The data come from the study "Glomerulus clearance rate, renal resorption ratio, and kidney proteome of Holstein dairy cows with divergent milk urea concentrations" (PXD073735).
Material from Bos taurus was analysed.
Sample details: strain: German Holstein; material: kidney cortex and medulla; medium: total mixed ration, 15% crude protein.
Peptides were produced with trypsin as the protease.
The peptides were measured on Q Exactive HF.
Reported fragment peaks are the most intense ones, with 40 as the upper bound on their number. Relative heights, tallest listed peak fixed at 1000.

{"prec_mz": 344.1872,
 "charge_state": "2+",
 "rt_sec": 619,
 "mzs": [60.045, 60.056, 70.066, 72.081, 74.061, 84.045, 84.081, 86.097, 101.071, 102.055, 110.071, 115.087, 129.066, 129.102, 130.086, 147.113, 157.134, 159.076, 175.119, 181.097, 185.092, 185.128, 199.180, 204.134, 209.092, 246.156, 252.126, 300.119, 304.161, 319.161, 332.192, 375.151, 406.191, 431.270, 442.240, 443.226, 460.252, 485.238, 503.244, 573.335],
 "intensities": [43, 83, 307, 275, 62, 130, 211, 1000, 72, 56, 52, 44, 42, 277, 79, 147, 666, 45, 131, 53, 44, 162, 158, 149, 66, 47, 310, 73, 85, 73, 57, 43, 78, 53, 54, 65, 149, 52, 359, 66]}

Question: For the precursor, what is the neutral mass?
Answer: 686.360 Da, which is the difference m/z − 1.00728 multiplied by 2.

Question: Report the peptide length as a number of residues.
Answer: Its length is 7 residues.

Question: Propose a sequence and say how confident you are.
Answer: AIPSDGK 98%

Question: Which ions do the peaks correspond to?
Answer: 60.045 -> immonium S | 70.066 -> immonium P | 84.081 -> immonium K-NH3 | 86.097 -> immonium L/I | 129.102 -> y1-H2O | 130.086 -> y1-NH3 | 147.113 -> y1 | 157.134 -> a2 | 185.092 -> int. PS | 185.128 -> b2 | 204.134 -> y2 | 252.126 -> y5(2+) | 300.119 -> int. PSD | 319.161 -> y3 | 406.191 -> y4 | 485.238 -> y5-H2O | 503.244 -> y5

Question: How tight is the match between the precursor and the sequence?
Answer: The theoretical value, m/z 344.1872, yields a relative error of -0.1 ppm.